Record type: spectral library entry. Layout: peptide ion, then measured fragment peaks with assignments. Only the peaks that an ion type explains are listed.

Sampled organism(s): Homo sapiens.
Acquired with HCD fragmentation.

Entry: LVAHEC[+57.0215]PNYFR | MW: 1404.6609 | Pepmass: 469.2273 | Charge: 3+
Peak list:
110.0718(1.00) [H immonium],
185.1653(0.86) [a2],
120.0813(0.59) [F immonium],
175.1192(0.57) [y1],
985.4204(0.54) [y7],
696.3480(0.47) [y5],
561.7424(0.46) [y8++],
485.2517(0.42) [y3],
136.0761(0.41) [Y immonium],
322.1878(0.37) [y2],
856.3772(0.36) [y6],
338.1465(0.29) [int(AHE)],
710.3289(0.28) [b6]
ID confidence: confident, 99%

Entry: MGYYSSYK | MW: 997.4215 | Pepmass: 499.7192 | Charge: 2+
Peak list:
136.0765(1.00) [Y immonium],
867.3925(0.80) [y7],
647.3068(0.45) [y5],
484.2435(0.41) [y4],
310.1776(0.27) [y2],
397.2104(0.24) [y3],
189.0703(0.21) [b2],
810.3696(0.21) [y6],
129.1031(0.16) [y1-H2O],
147.1136(0.15) [y1],
299.1409(0.12) [int(YY-CO)],
161.0751(0.11) [a2],
352.1343(0.10) [b3],
130.0871(0.10) [y1-NH3],
223.1087(0.07) [int(YS-CO)],
384.1576(0.07) [int(GYY)],
251.1038(0.06) [int(YS)],
466.2312(0.06) [y4-H2O],
327.1344(0.05) [int(YY)],
629.2952(0.05) [y5-H2O],
292.1672(0.05) [y2-H2O],
849.3795(0.04) [y7-H2O],
414.1693(0.03) [int(YYS)]
ID confidence: confident, 99%

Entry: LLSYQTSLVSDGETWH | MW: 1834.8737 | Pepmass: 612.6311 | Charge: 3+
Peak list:
831.3253(1.00) [y7],
156.0770(0.87) [y1],
199.1808(0.81) [a2],
136.0759(0.56) [Y immonium],
629.2651(0.55) [y5],
227.1758(0.40) [b2],
201.1237(0.38) [int(LS)],
110.0716(0.36) [H immonium],
342.1568(0.36) [y2],
775.4030(0.31) [b7-H2O],
443.2021(0.30) [y3],
744.2953(0.30) [y6],
159.0918(0.24) [W immonium],
173.1287(0.23) [int(LS-CO)],
930.3915(0.19) [y8],
203.0656(0.18) [int(SD)],
793.4022(0.18) [b7],
223.1086(0.16) [int(SY-CO)],
813.3073(0.15) [y7-H2O],
888.4717(0.15) [b8-H2O],
101.0715(0.12) [Q immonium],
102.0556(0.11) [E immonium],
230.1132(0.09) [int(QT)],
251.1036(0.09) [int(SY)]
ID confidence: confident, 99%

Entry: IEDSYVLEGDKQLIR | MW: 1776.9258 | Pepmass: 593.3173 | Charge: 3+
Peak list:
1071.6205(1.00) [y9],
215.1400(0.84) [a2],
829.4926(0.75) [y7],
958.5359(0.73) [y8],
657.4438(0.68) [y5],
136.0764(0.60) [Y immonium],
348.1205(0.47) [int(DSY-H2O)],
243.1350(0.35) [b2],
366.1313(0.30) [int(DSY)],
536.3145(0.29) [y9++],
768.4097(0.26) [y13++],
1170.6891(0.26) [y10],
175.1198(0.24) [y1],
465.2002(0.19) [int(DSYV)],
710.8959(0.17) [y12++],
529.3492(0.17) [y4],
585.8490(0.16) [y10++],
832.9325(0.16) [y14++],
251.1037(0.15) [int(SY)],
223.1087(0.14) [int(SY-CO)],
401.2889(0.13) [y3],
350.1718(0.10) [int(SYV)],
235.1452(0.10) [int(YV-CO)],
314.0992(0.09) [int(EDS-H2O)],
772.4691(0.09) [y6],
288.2046(0.08) [y2],
823.9254(0.08) [y14-H2O++],
667.3817(0.08) [y11++],
940.5273(0.08) [y8-H2O],
263.1403(0.08) [int(YV)],
415.2500(0.07) [y7++],
332.1100(0.07) [int(EDS)],
759.4109(0.06) [y13-H2O++]
ID confidence: confident, 99%

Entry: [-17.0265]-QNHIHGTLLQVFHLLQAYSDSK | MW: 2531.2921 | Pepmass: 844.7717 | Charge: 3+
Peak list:
363.1412(1.00) [b3],
1029.0447(0.68) [y18++],
234.1448(0.67) [y2],
563.2973(0.62) [b10++],
1024.5272(0.61) [y9],
754.8939(0.55) [b13++],
476.2261(0.55) [b4],
911.4476(0.50) [y8],
1371.7074(0.49) [b12],
1161.5844(0.47) [y10],
670.3029(0.43) [b6],
997.5244(0.40) [b9],
613.2883(0.38) [b5],
448.2298(0.23) [a4],
967.5298(0.22) [b17++],
1125.5922(0.22) [b10],
931.9968(0.21) [b16++],
1308.6578(0.20) [y11],
960.5134(0.19) [y17++],
436.2022(0.18) [y4],
811.4307(0.17) [b14++],
838.7671(0.17) [prec-H2O+++],
612.8239(0.16) [b11++],
227.1751(0.16) [int(LL)],
1020.5449(0.14) [y18-NH3++],
781.3320(0.14) [y7-NH3],
881.4817(0.12) [y15++],
686.3549(0.11) [b12++],
285.1345(0.10) [int(FH)],
335.1449(0.10) [a3]
ID confidence: confident, 99%